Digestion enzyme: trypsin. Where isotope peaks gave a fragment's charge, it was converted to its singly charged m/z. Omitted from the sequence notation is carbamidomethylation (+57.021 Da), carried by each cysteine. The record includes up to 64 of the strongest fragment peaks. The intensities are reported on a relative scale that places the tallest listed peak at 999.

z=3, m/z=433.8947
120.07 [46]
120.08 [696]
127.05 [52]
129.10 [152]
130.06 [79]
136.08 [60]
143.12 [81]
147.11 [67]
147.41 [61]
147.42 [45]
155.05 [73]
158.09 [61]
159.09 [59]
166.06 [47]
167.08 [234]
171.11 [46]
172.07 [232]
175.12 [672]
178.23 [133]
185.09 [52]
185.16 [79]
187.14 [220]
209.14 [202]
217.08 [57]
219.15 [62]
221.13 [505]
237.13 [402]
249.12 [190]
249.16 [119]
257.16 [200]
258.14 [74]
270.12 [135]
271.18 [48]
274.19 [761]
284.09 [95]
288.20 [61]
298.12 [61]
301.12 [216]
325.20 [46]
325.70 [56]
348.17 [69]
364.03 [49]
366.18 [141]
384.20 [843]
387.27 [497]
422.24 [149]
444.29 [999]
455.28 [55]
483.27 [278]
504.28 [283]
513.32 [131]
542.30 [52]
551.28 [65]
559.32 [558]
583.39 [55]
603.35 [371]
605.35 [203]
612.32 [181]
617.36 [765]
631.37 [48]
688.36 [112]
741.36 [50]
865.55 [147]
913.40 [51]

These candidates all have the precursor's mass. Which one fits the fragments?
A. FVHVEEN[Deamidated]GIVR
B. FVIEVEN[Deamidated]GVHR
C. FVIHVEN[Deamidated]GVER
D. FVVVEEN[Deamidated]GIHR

A = FVHVEEN[Deamidated]GIVR. The matched b and y ions number 11 for A, 1 for B, 1 for C and 1 for D.

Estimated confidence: 0.99
Annotated peaks:
y4: 444.29
b3: 384.20
y2: 274.19
imm F: 120.08
y1: 175.12
y5: 559.32
y3: 387.27
internal-VH: 237.13
b4: 483.27
internal-VH-CO: 209.14
y2-NH3: 257.16
b5: 612.32
y6: 688.36
internal-GI-CO: 143.12
a2: 219.15
y1-NH3: 158.09
a4: 455.28
y5-NH3: 542.30
b8: 913.40
b6: 741.36
internal-GI: 171.11